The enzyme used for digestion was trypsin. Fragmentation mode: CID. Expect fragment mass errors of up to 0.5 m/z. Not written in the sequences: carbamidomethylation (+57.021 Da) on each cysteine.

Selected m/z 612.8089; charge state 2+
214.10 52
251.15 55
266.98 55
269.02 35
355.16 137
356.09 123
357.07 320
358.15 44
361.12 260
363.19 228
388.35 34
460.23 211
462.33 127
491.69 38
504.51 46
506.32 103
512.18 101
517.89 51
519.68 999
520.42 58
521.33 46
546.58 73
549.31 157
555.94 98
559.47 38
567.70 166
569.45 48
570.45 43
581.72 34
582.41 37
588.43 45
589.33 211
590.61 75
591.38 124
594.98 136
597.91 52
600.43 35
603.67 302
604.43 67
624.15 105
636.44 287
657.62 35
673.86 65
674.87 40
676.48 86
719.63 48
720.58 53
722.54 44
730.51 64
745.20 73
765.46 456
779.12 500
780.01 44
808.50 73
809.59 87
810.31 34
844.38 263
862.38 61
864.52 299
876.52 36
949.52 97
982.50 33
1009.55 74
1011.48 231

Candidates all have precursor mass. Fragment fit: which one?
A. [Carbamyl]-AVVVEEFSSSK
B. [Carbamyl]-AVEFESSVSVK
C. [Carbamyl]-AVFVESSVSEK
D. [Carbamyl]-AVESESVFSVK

C

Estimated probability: 85%
Assignments: y7+ = 765.46 | p-H2O++ = 603.67 | y8+ = 864.52 | y6+ = 636.44 | b8-H2O+ = 844.38 | b3+ = 361.12 | y9+ = 1011.48 | y3+ = 363.19 | b4+ = 460.23 | b5+ = 589.33 | y5+ = 549.31 | y4+ = 462.33 | y9++ = 506.32 | y10++ = 555.94 | b9+ = 949.52 | b6+ = 676.48 | b8+ = 862.38 | b2+ = 214.10